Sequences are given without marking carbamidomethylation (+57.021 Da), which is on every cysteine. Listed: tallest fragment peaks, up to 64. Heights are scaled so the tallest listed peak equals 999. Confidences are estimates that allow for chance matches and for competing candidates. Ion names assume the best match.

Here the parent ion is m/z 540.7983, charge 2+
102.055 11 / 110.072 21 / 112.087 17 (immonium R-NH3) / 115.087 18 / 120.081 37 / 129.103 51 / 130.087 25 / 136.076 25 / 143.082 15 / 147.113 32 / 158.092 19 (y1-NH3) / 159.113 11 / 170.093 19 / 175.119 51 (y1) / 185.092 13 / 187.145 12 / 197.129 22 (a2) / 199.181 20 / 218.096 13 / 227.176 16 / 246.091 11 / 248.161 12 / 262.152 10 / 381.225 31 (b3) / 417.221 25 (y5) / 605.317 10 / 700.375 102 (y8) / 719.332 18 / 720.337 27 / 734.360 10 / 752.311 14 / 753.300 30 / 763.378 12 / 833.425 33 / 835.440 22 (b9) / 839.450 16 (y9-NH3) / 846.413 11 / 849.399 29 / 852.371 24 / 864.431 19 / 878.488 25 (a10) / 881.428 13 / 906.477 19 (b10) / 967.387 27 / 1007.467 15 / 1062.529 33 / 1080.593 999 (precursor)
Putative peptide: [Gln->pyro-Glu]-QIRPSVGGGAR (prob. 90%)
Chemical formula: C45H77N17O14
Precursor mass error: -1.4 ppm
Explained intensity: 66%
Backbone bonds with an ion: 4 of 10
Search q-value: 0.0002
Protein match: VWFA domain-containing protein (Tb07.26A24.970, Q57X62)
Protein positions: 620-630
Protein's organism: Trypanosoma brucei

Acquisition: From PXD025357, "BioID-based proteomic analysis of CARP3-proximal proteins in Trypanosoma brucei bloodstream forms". The sample was obtained from Trypanosoma brucei. Sample details: material: cells; time: bloodstream form. The enzyme used for digestion was trypsin. Measurements were performed with Q Exactive as the instrument. Peaks come from MaxQuant's processed lists, in which most multiply charged fragments are given as 1+.